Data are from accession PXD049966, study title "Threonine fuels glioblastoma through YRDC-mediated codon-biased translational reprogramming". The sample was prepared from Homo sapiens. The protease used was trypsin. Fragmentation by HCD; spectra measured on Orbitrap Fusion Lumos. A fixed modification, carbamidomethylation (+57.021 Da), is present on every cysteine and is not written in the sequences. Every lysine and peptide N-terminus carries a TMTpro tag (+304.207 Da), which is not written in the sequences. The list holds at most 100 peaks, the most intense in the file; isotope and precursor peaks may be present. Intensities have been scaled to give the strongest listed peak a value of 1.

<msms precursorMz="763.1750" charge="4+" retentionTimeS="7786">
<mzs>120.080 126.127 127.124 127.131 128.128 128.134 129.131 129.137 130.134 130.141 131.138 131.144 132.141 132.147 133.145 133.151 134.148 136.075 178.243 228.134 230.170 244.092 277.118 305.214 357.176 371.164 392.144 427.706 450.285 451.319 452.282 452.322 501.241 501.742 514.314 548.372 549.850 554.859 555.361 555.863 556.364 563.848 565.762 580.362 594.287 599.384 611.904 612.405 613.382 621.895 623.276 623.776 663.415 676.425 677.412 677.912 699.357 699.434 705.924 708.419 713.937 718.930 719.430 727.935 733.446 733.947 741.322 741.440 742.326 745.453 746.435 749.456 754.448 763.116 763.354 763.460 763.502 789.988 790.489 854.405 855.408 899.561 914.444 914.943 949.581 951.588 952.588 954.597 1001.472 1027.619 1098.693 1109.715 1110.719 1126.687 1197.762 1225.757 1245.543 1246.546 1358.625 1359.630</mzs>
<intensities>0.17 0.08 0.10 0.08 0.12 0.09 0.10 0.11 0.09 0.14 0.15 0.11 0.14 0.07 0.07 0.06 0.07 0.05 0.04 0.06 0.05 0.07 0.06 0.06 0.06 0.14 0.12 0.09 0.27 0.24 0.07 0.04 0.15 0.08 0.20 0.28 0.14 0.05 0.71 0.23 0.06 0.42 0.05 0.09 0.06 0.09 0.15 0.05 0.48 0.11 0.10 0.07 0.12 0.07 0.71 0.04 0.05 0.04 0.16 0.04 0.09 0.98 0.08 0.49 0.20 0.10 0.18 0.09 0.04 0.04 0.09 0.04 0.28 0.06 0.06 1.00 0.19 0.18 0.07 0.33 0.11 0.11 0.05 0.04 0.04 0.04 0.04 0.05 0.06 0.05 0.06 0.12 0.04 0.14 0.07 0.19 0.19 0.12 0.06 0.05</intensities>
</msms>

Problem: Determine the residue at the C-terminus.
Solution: Lysine, K.

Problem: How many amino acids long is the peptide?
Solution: It contains 17 residues.

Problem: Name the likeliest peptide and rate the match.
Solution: CEM(ox)LFEDLLLNEIPEKK [firm]

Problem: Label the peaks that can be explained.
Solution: 120.080: imm. F | 126.127: reporter | 127.124: reporter | 127.131: reporter | 128.128: reporter | 128.134: reporter | 129.131: reporter | 129.137: reporter | 130.134: reporter | 130.141: reporter | 131.138: reporter | 131.144: reporter | 132.141: reporter | 132.147: reporter | 133.145: reporter | 133.151: reporter | 134.148: reporter | 305.214: cleaved tag | 357.176: LNE internal | 392.144: FED internal | 451.319: y1 | 452.322: y1 13C | 555.361: y4++ | 555.863: y4++ 13C | 556.364: y4++ 13C2 | 594.287: b2 | 611.904: y5++ | 612.405: y5++ 13C | 676.425: y6++ | 733.446: y7++ | 733.947: y7++ 13C | 741.322: b3 | 742.326: b3 13C | 789.988: y8++ | 790.489: y8++ 13C | 854.405: b4 | 855.408: b4 13C | 951.588: y11-H2O++ | 1001.472: b5 | 1109.715: y4 | 1110.719: y4 13C | 1245.543: b7 | 1246.546: b7 13C | 1358.625: b8 | 1359.630: b8 13C

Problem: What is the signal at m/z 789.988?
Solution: m/z 789.988: y8++, the last 8 residues (LNEIPEKK), charge 2+.

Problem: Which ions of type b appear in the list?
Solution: b2, b3, b4, b5, b7 and b8.

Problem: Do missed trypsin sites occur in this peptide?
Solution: Yes, 1: after K16.